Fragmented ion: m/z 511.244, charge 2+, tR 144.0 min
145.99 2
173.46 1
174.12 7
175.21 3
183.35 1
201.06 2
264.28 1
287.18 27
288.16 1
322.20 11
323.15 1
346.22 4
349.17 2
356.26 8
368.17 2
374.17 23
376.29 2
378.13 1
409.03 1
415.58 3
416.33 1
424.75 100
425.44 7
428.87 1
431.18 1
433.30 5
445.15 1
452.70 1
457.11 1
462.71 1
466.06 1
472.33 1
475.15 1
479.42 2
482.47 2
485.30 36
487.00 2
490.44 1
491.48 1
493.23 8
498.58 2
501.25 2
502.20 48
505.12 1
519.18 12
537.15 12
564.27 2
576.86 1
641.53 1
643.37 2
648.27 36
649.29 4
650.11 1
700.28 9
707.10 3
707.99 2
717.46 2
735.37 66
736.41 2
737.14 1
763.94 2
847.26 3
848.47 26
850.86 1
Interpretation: (+42.01)-MLSYYFR - 99%
Modifications: acetylation on the N-terminus
Chemical formula: C49H68N10O12S
Monoisotopic mass: 1020.4739 Da
Intensity explained: 84%
Protein match: Polymerase nucleotidyl transferase domain-containing protein (PAPYR_3392, A0ABQ8UMG3)
Location: 1-7
Neutral mass: 1020.473 Da
Peak labels: 174.12 -> b1, 287.18 -> b2, 322.20 -> y2, 346.22 -> a3, 356.26 -> b3-H2O, 368.17 -> y5++, 374.17 -> b3, 424.75 -> y6++, 485.30 -> y3, 502.20 -> precursor-H2O++, 519.18 -> b4-H2O, 537.15 -> b4, 648.27 -> y4, 649.29 -> y4 isotope, 700.28 -> b5, 735.37 -> y5, 736.41 -> y5 isotope, 847.26 -> b6, 848.47 -> y6

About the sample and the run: The specimen is from Paratrimastix pyriformis. Sample conditions: material: cells; tmt channels: differential centrifugation subcellular fractions (LOPIT). The protein sample was treated with trypsin for digestion. Instrument and fragmentation method: Orbitrap Fusion, CID. MS2 resolution: low (0.5 m/z tolerance).